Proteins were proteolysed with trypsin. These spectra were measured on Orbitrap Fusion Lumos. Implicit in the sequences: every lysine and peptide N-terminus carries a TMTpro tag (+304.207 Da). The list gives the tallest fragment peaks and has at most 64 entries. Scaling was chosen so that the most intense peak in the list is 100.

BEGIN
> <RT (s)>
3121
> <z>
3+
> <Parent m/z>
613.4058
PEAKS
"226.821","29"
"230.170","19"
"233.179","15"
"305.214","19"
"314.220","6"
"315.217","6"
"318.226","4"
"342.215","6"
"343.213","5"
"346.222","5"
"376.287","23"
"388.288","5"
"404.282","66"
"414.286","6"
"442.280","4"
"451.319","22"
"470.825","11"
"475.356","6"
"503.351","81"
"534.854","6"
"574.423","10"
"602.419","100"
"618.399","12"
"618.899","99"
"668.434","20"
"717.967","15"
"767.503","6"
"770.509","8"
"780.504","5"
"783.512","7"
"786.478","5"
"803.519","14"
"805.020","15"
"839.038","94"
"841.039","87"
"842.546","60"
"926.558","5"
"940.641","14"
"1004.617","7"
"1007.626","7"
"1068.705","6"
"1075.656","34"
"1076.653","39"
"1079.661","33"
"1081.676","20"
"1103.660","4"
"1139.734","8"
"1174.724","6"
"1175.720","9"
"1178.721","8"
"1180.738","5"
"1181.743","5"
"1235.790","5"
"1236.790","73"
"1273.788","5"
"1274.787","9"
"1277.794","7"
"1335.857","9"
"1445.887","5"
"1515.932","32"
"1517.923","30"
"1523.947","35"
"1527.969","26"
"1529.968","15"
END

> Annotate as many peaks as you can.
y(1) +K at 451.319; y(3) +GK at 940.641; y(3)^2 at 470.825; y(4) +Q at 1068.705; y(4)^2 at 534.854; y(5) +A at 1139.734; y(6) +P at 1236.790; y(6)^2 at 618.899; y(7) +V at 1335.857; y(7)^2 at 668.434; y(8)^2 +V at 717.967; b(1) +V at 404.282; b(2) +V at 503.351; b(3) +V at 602.419; b(5) +PA at 770.509; a(1) at 376.287; a(2) at 475.356; a(3) at 574.423; internal-PAQGK at 786.478; cleaved tag at 305.214

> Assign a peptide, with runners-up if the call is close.
VVVPAQGKK
Confidence in the match: high, 99%

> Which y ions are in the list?
y1, y3, y4, y5, y6, y7 and y8.